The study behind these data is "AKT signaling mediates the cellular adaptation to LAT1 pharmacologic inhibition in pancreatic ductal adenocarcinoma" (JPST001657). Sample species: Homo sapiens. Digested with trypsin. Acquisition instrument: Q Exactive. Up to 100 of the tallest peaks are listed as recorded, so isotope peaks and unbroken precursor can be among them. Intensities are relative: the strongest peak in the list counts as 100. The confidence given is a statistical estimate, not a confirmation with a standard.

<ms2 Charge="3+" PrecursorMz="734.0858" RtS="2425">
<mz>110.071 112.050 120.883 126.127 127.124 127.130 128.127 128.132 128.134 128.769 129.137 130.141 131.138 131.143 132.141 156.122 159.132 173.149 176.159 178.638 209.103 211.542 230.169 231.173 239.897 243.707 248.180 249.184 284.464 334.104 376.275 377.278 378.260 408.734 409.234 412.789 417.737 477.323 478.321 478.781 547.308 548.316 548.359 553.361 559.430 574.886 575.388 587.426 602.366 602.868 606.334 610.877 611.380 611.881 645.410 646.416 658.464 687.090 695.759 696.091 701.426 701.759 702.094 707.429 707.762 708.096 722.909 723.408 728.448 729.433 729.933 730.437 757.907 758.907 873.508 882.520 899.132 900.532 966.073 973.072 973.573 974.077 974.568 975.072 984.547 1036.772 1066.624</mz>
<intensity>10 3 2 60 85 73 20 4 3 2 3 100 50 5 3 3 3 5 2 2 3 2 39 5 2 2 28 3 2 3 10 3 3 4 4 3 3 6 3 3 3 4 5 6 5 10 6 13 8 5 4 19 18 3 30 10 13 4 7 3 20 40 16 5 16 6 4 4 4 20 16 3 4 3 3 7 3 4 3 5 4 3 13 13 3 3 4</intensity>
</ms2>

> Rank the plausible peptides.
(tmt)-K(tmt)APPPRDPGT(ph)PATK(tmt)
Estimated probability: 0.99

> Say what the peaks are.
reporter ion (130.141), reporter ion (127.124), reporter ion (127.130), reporter ion (126.127), reporter ion (131.138), parent-H3PO4 3+ isotope (701.759), tag ion (230.169), y4 (645.410), reporter ion (128.127), b10-H3PO4 2+ (729.433), parent-H3PO4 3+ (701.426), b7 2+ (610.877), b7 2+ isotope (611.380), b10-H3PO4 2+ isotope (729.933), parent-H3PO4 3+ 2nd isotope (702.094), b1 (587.426), b2 (658.464), y4 isotope (646.416), y1 (376.275), b7-NH3 2+ (602.366), y7-H3PO4 (882.520), y2 (477.323), b6 2+ (553.361), b7-NH3 2+ isotope (602.868), y3 (548.359), tag ion isotope (231.173), reporter ion (131.143), a1 (559.430), y12-H3PO4 2+ (722.909), y5-H3PO4 (728.448), y12-H3PO4 2+ isotope (723.408), reporter ion (128.132), b7 2+ 2nd isotope (611.881), b3 2+ (378.260), reporter ion (129.137), y1 isotope (377.278), reporter ion (128.134), b10-H3PO4 2+ 2nd isotope (730.437), reporter ion isotope (132.141)

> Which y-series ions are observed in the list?
y1, y2, y3 and y4.

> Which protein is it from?
Ubiquitin carboxyl-terminal hydrolase 42 (USP42, Q9H9J4), residues 774 to 787.

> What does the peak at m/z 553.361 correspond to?
m/z 553.361 = b6 2+; the first 6 residues (KAPPPR), charge 2+.

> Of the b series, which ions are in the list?
b1, b2, b3, b6 and b7.